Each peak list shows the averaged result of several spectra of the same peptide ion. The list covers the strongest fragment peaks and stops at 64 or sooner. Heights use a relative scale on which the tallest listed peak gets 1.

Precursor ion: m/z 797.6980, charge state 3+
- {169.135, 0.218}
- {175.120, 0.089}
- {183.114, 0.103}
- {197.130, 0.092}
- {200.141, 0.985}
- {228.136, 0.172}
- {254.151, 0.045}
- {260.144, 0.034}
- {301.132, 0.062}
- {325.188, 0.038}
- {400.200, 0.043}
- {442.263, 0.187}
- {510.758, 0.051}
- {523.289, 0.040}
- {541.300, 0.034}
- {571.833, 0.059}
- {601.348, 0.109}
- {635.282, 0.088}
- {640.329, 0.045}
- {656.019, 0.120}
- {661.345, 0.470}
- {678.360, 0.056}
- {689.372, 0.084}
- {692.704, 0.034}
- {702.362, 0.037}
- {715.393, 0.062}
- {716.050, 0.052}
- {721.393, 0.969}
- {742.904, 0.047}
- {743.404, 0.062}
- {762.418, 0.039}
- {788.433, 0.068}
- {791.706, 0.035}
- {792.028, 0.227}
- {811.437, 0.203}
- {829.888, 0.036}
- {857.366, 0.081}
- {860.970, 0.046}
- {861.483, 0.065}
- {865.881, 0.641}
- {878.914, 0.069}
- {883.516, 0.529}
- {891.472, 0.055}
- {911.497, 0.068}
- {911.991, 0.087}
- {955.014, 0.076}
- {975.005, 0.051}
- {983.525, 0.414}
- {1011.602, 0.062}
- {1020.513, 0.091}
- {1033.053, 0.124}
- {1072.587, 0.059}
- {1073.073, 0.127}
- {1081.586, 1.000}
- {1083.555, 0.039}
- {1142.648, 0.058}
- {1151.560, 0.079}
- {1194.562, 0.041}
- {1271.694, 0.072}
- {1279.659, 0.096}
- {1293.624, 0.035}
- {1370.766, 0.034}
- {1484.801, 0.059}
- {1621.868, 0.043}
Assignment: RAEYDQMWQHRNDPQFNR (about even)
Peak annotations: 175.120 -> y1; 661.345 -> y5; 878.914 -> y13^2; 635.282 -> b5; 865.881 -> b13^2; 1293.624 -> y10-H2O; 857.366 -> b13-NH3^2; 791.706 -> precursor-H2O^3; 792.028 -> precursor-NH3^3

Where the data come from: Taxon: Escherichia coli. The method of fragmentation was HCD.